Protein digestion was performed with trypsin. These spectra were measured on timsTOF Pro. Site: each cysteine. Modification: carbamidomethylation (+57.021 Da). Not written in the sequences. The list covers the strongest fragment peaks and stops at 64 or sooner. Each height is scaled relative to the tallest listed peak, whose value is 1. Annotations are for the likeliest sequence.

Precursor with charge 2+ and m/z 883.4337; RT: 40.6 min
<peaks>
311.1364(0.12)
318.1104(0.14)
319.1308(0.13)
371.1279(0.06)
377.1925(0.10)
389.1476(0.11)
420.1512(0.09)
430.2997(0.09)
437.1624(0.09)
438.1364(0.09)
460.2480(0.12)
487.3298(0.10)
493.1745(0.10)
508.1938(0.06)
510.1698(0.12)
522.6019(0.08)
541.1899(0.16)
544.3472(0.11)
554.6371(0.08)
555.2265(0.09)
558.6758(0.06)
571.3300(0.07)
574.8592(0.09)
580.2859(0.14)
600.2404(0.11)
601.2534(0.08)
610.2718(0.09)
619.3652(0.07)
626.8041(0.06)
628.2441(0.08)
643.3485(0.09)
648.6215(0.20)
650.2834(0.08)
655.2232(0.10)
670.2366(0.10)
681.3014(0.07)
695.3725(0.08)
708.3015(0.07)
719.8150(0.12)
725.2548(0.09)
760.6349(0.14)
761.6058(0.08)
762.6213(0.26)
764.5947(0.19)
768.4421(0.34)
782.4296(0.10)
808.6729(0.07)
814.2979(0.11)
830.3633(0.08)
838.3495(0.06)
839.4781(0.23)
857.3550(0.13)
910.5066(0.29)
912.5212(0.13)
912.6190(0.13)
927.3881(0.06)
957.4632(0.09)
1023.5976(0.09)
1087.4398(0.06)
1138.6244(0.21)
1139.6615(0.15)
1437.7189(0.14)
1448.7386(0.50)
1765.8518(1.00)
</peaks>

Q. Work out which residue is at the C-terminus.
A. K, lysine.

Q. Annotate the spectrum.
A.
y4 430.2997
y5 487.3298
y6 544.3472
y8 768.4421
y9 839.4781
y10 910.5066
y11 1023.5976
y12 1138.6244
y13^2+ 643.3485
y14 1448.7386
b3 318.1104
b5 628.2441
b8 927.3881
b6-18 725.2548
b7-18 838.3495
precursor 1765.8518
internal DYFD 541.1899

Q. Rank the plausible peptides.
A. {"AMDYFDIAASHGGVLAK": "99%"}

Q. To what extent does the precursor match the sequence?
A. The calculated m/z is 883.4325, so the error is +1.3 ppm.

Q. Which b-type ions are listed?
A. b3, b5 and b8.

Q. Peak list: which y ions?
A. y4, y5, y6, y8, y9, y10, y11, y12, y13 and y14.